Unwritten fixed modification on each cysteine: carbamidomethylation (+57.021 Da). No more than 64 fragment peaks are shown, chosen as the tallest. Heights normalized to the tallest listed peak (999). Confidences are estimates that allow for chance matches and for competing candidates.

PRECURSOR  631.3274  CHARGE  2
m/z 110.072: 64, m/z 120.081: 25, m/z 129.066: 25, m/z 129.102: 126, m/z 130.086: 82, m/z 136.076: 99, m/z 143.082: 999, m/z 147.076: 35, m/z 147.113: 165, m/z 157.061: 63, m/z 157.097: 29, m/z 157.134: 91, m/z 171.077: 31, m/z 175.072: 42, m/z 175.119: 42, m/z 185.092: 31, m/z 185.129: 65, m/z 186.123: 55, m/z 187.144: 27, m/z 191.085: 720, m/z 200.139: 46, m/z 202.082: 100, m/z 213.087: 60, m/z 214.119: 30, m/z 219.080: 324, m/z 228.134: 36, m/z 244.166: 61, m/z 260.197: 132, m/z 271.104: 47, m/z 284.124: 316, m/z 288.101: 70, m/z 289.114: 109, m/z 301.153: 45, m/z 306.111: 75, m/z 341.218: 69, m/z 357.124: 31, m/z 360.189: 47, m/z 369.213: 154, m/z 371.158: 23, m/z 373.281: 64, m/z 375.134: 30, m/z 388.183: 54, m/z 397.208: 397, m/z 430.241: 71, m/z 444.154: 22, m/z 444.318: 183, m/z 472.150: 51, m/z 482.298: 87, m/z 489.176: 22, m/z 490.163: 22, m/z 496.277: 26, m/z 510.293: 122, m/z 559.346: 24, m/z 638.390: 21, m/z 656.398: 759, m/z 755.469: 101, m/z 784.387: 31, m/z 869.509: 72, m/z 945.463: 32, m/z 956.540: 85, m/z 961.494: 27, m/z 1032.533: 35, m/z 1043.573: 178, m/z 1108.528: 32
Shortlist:
1) SMSSNVPDALIK, 0.99
Modified residues: none; Elemental formula: C53H92N14O19S; Mass error: +1.5 ppm; Residues the ladder does not order: S1-M2
Assigned peaks: 129.102 (y1-H2O), 130.086 (y1-NH3), 147.076 (internal-SS-CO), 147.113 (y1), 157.061 (internal-SS-H2O), 157.134 (internal-AL-CO), 175.072 (internal-SS), 185.092 (internal-PD-CO), 185.129 (internal-AL), 186.123 (internal-NV-CO), 191.085 (a2), 202.082 (internal-SN), 213.087 (internal-PD), 214.119 (internal-NV), 219.080 (b2), 260.197 (y2), 271.104 (internal-SSN-H2O), 284.124 (internal-PDA), 288.101 (b3-H2O), 289.114 (internal-SSN), 301.153 (internal-SNV), 306.111 (b3), 373.281 (y3), 375.134 (b4-H2O), 388.183 (internal-SSNV), 397.208 (internal-PDAL), 444.318 (y4), 489.176 (b5-H2O), 490.163 (b5-NH3), 510.293 (internal-PDALI), 559.346 (y5), 638.390 (y6-H2O), 656.398 (y6), 755.469 (y7), 869.509 (y8), 956.540 (y9), 1043.573 (y10)

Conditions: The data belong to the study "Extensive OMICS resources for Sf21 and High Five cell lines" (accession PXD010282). Species listed for the study: Spodoptera frugiperda and Trichoplusia ni. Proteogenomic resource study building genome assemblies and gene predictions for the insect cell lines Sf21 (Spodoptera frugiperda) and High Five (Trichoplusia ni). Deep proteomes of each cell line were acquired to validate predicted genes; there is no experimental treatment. Sample conditions: strain: Sf21; material: cells; extract: tryptic peptides, high pH reversed-phase prefractionated; method: MaxQuant Andromeda peak list, HCD FTMS. The proteins were cleaved with trypsin. Where isotope peaks gave a fragment's charge, it was converted to its singly charged m/z.